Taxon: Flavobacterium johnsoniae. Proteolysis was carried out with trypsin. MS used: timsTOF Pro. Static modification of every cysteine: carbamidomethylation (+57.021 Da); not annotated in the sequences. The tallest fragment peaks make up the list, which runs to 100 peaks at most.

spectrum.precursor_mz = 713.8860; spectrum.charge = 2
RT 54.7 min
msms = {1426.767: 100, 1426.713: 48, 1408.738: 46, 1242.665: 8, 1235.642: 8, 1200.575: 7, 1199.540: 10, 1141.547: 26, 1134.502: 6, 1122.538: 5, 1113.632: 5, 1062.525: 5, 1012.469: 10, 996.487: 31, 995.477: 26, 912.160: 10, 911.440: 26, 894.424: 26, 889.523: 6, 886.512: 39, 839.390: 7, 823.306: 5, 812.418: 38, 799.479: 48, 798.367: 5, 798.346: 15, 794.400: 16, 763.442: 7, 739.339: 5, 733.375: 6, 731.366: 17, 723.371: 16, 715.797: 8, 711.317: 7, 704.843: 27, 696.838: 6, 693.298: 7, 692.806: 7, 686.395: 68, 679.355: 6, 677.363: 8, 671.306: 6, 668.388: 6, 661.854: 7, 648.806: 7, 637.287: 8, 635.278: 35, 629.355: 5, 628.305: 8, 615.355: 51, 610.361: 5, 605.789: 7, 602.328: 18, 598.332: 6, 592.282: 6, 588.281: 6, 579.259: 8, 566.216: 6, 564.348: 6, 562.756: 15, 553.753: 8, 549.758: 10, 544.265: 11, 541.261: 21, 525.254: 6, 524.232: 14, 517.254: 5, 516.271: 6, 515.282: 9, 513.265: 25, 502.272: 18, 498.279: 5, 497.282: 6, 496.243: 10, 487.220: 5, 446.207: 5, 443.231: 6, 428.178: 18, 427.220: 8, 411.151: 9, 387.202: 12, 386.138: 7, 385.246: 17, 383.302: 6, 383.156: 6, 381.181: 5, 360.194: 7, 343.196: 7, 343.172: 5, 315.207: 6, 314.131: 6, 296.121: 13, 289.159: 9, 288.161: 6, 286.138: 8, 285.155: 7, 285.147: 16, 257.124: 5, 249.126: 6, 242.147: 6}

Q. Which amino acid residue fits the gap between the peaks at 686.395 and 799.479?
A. Peak-to-peak difference 113.084; matches leucine or isoleucine (L/I), residue mass 113.084.

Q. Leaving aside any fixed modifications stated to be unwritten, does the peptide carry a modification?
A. No.

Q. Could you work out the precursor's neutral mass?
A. Computed: 1425.757 Da. Method: (m/z − 1.00728) × 2.

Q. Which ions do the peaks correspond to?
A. 286.138 a3 | 296.121 b3-H2O | 314.131 b3 | 385.246 internal-LSLA | 411.151 b4-NH3 | 428.178 b4 | 502.272 y4 | 513.265 a5 | 524.232 b5-NH3 | 541.261 b5 | 598.332 y5-NH3 | 615.355 y5 | 661.854 y12-NH3 2+ | 686.395 y6 | 723.371 b7-H2O | 794.400 b8-H2O | 799.479 y7 | 812.418 b8 | 886.512 y8 | 1113.632 y10 | 1235.642 b12-NH3 | 1242.665 y11 | 1426.767 parent

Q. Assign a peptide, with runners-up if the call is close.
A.
#1 SPENLSLALQQAR (99%)
Apparently also in the isolation window: TAIQTLYPM(ox)TDR, charge 2, m/z 713.36; its peaks: 515.282 b5 | 635.278 y5 | 798.346 y6 | 1012.469 y8